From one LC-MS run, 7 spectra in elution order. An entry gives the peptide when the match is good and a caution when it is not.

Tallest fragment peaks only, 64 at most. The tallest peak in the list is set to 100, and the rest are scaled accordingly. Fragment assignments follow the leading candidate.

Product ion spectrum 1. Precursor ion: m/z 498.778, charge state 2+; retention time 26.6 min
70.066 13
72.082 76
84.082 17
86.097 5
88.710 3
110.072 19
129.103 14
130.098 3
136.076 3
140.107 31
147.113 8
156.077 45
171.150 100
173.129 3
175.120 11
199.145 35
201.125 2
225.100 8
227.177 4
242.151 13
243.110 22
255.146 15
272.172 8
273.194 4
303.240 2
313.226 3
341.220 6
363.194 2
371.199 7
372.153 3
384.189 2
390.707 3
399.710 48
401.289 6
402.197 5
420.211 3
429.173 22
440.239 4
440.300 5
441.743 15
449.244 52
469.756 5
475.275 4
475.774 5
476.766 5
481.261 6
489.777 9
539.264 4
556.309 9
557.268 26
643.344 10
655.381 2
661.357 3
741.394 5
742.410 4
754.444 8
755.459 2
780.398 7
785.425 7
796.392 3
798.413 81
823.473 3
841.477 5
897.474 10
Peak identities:
* 156.077 = y1+
* 243.110 = y2+
* 372.153 = y3+
* 429.173 = y4+
* 557.268 = y5+
* 741.394 = y6+
* 371.199 = y6++
* 798.413 = y7+
* 399.710 = y7++
* 897.474 = y8+
* 449.244 = y8++
* 199.145 = b2+
* 754.444 = b7+
* 841.477 = b8+
* 225.100 = y2-H2O+
* 539.264 = y5-H2O+
* 780.398 = y7-H2O+
* 390.707 = y7-H2O++
* 440.239 = y8-H2O++
* 823.473 = b8-H2O+
* 171.150 = a2+
* 489.777 = precursor-H2O++
* 242.151 = int. GK[Propionyl]
* 313.226 = int. K[Propionyl]K
* 341.220 = int. VGK[Propionyl]
* 402.197 = int. KGES
* 72.082 = immonium V
* 84.082 = immonium K-NH3
* 110.072 = immonium H
Ranking:
1. VVGK[Propionyl]KGESH (confidence 90%)
Molecular formula: C43H73N13O14
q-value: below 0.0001
Precursor neutral mass: 995.541 Da

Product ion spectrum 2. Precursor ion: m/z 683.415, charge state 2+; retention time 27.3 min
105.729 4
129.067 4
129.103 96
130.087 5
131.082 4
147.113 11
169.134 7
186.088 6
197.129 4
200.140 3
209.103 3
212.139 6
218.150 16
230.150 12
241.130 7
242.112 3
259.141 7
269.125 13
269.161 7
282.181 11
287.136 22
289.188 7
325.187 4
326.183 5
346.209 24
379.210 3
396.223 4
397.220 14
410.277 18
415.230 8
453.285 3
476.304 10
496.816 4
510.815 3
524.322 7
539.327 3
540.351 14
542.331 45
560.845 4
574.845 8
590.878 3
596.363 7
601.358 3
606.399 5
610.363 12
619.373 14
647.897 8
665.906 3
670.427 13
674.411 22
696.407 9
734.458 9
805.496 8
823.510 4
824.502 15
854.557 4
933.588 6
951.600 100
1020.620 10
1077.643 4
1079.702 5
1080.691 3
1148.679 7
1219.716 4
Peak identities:
* 147.113 = y1+
* 218.150 = y2+
* 289.188 = y3+
* 346.209 = y4+
* 542.331 = y6+
* 670.427 = y7+
* 951.600 = y9+
* 476.304 = y9++
* 1079.702 = y10+
* 540.351 = y10++
* 590.878 = y11++
* 647.897 = y13++
* 129.067 = b2+
* 186.088 = b3+
* 287.136 = b4+
* 415.230 = b5+
* 696.407 = b7+
* 824.502 = b8+
* 1020.620 = b10+
* 510.815 = b10++
* 1077.643 = b11+
* 539.327 = b11++
* 1148.679 = b12+
* 574.845 = b12++
* 1219.716 = b13+
* 610.363 = b13++
* 129.103 = y1-H2O+
* 130.087 = y1-NH3+
* 200.140 = y2-H2O+
* 269.125 = b4-H2O+
* 397.220 = b5-H2O+
* 601.358 = b13-H2O++
* 259.141 = a4+
* 674.411 = precursor-H2O++
* 169.134 = int. PV-CO
* 197.129 = int. PV
* 212.139 = int. TK-H2O
* 230.150 = int. TK
* 282.181 = int. PK[Propionyl]
* 325.187 = int. PVGA
* 396.223 = int. PVGAA
* 410.277 = int. KPK[Propionyl]
* 606.399 = int. PK[Propionyl]KPV
Ranking:
1. AGGTKPK[Propionyl]KPVGAAK (confidence 90%)
Molecular formula: C61H108N18O17
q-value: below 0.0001
Precursor neutral mass: 1364.815 Da

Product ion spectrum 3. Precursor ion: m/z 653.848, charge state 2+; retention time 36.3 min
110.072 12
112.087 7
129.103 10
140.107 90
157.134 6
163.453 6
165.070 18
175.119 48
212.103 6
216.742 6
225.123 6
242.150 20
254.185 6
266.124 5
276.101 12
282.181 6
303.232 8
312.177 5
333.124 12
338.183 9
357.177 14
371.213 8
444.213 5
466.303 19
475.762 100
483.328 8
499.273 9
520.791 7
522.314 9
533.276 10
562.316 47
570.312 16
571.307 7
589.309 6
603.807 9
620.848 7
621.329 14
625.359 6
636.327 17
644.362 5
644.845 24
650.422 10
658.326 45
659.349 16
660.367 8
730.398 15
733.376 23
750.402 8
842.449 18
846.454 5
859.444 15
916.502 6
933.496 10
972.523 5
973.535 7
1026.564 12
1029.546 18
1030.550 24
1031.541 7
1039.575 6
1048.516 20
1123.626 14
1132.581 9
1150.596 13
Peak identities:
* 175.119 = y1+
* 750.402 = y6+
* 475.762 = y8++
* 533.276 = y9++
* 242.150 = b2+
* 357.177 = b3+
* 444.213 = b4+
* 1132.581 = b10+
* 371.213 = y3-NH3+
* 499.273 = y4-NH3+
* 570.312 = y5-NH3+
* 733.376 = y6-NH3+
* 846.454 = y7-NH3+
* 933.496 = y8-NH3+
* 1048.516 = y9-NH3+
* 225.123 = b2-NH3+
* 644.845 = precursor-H2O++
* 112.087 = immonium R-NH3
Ranking:
1. GK[Propionyl]DSLYAQGRR (confidence 90%)
Molecular formula: C55H91N19O18
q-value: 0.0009
Precursor neutral mass: 1305.681 Da

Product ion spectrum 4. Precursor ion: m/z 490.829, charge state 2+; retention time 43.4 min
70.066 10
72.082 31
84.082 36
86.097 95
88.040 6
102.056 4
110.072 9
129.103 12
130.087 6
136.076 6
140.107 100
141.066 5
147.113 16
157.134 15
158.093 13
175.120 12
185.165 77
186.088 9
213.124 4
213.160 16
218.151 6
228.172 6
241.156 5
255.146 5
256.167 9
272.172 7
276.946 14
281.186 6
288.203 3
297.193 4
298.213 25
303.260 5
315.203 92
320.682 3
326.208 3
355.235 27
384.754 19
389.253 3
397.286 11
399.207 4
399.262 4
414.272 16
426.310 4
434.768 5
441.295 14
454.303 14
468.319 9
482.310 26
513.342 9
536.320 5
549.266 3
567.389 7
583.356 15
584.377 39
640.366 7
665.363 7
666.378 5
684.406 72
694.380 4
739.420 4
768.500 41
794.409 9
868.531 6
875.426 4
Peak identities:
* 147.113 = y1+
* 218.151 = y2+
* 315.203 = y3+
* 414.272 = y4+
* 513.342 = y5+
* 584.377 = y6+
* 768.500 = y7+
* 384.754 = y7++
* 441.295 = y8++
* 213.160 = b2+
* 397.286 = b3+
* 468.319 = b4+
* 567.389 = b5+
* 129.103 = y1-H2O+
* 130.087 = y1-NH3+
* 297.193 = y3-H2O+
* 185.165 = a2+
* 228.172 = int. K[Propionyl]A-CO
* 256.167 = int. K[Propionyl]A
* 298.213 = int. IK[Propionyl]
* 355.235 = int. K[Propionyl]AV
* 454.303 = int. K[Propionyl]AVV
* 70.066 = immonium P
* 72.082 = immonium V
* 84.082 = immonium K-NH3
* 86.097 = immonium L/I
Ranking:
1. VIK[Propionyl]AVVPAK (confidence 90%)
Molecular formula: C47H85N11O11
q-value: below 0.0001
Precursor neutral mass: 979.643 Da

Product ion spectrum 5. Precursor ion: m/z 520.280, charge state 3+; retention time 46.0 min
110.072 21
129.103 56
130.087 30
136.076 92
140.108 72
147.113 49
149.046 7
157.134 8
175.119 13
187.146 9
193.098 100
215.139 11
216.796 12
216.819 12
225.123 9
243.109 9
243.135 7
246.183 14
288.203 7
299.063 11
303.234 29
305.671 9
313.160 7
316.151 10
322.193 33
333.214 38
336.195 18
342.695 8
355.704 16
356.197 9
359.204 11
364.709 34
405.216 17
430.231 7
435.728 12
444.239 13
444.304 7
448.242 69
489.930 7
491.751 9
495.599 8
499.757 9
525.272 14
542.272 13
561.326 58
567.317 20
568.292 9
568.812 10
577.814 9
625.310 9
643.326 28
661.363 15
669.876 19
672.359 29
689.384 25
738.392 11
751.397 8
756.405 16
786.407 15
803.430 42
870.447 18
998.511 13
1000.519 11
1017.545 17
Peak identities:
* 147.113 = y1+
* 246.183 = y2+
* 333.214 = y3+
* 448.242 = y4+
* 561.326 = y5+
* 689.384 = y6+
* 803.430 = y7+
* 1017.545 = y9+
* 577.814 = y10++
* 669.876 = y11++
* 751.397 = y12++
* 405.216 = b3+
* 542.272 = b4+
* 643.326 = b5+
* 756.405 = b6+
* 870.447 = b7+
* 435.728 = b7++
* 998.511 = b8+
* 499.757 = b8++
* 129.103 = y1-H2O+
* 130.087 = y1-NH3+
* 430.231 = y4-H2O+
* 672.359 = y6-NH3+
* 336.195 = y6-H2O++
* 786.407 = y7-NH3+
* 1000.519 = y9-NH3+
* 568.812 = y10-H2O++
* 661.363 = y11-NH3++
* 625.310 = b5-H2O+
* 313.160 = b5-H2O++
* 738.392 = b6-H2O+
* 193.098 = a2+
* 187.146 = int. TL-CO
* 215.139 = int. TL
* 243.109 = int. NQ
* 316.151 = int. IDS
* 110.072 = immonium H
* 136.076 = immonium Y
Ranking:
1. GYK[Propionyl]HTLNQIDSVK (confidence 90%)
Molecular formula: C69H111N19O22
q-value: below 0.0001
Precursor neutral mass: 1557.818 Da

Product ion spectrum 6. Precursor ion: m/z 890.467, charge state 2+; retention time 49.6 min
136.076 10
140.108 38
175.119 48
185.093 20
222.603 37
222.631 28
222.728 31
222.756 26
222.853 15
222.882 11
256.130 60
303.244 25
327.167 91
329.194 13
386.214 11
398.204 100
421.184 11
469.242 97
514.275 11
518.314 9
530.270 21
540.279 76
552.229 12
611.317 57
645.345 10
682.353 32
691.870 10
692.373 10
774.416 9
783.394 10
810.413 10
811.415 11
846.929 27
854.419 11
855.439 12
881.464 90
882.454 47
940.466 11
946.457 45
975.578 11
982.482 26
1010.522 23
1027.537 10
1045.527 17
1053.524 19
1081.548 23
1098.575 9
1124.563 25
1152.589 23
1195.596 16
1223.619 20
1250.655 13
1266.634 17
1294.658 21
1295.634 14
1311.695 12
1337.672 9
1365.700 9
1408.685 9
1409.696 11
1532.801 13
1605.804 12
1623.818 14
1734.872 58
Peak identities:
* 175.119 = y1+
* 386.214 = y4+
* 540.279 = y6+
* 982.482 = y11+
* 1053.524 = y12+
* 1124.563 = y13+
* 1337.672 = y15+
* 611.317 = b13-NH3++
Ranking:
1. IRNGRGAAGGAEQPGPGGR picked at isotope +2 (confidence 80%)
Precursor neutral mass: 1778.919 Da (M+2 peak)

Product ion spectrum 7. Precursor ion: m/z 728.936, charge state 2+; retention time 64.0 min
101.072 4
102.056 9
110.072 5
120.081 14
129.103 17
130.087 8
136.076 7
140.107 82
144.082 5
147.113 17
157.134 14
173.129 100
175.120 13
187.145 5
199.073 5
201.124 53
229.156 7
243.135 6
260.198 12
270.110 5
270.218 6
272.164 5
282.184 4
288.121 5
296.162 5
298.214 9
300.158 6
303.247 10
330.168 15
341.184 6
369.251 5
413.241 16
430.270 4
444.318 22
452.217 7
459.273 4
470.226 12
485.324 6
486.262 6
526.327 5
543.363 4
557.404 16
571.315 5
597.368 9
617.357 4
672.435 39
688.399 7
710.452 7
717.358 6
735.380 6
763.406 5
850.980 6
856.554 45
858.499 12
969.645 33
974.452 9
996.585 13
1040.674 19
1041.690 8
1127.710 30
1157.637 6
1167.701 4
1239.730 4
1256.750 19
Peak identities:
* 147.113 = y1+
* 260.198 = y2+
* 444.318 = y3+
* 557.404 = y4+
* 672.435 = y5+
* 856.554 = y6+
* 969.645 = y7+
* 485.324 = y7++
* 1040.674 = y8+
* 1127.710 = y9+
* 1256.750 = y10+
* 201.124 = b2+
* 330.168 = b3+
* 129.103 = y1-H2O+
* 130.087 = y1-NH3+
* 1239.730 = y10-NH3+
* 470.226 = b5-H2O+
* 173.129 = a2+
* 243.135 = int. LE
* 270.110 = int. ESA-H2O
* 270.218 = int. LK[Propionyl]-CO
* 272.164 = int. SAL
* 288.121 = int. ESA
* 298.214 = int. LK[Propionyl]
* 300.158 = int. K[Propionyl]D
* 369.251 = int. ALK[Propionyl]
* 413.241 = int. LK[Propionyl]D
* 526.327 = int. LK[Propionyl]DL
* 597.368 = int. K[Propionyl]DLK[Propionyl]
* 102.056 = immonium E
Ranking:
1. SLESALK[Propionyl]DLK[Propionyl]IK (confidence 90%)
Molecular formula: C66H117N15O21
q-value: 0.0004
Precursor neutral mass: 1455.857 Da

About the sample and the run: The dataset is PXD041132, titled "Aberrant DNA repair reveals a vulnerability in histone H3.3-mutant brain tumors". The sample was sourced from Homo sapiens. Total extracts run on SDS-PAGE; histone and SNAP-H3.3 bands excised, propionylated, trypsin digested, C8 StageTip cleaned; C18 nanoLC 50-min gradient, Q Exactive HF DDA top10. The sample: strain: U2OS; material: cells (histone gel bands from total extract). Peptides were produced with trypsin as the protease. Fragmentation: HCD; instrument: Q Exactive HF.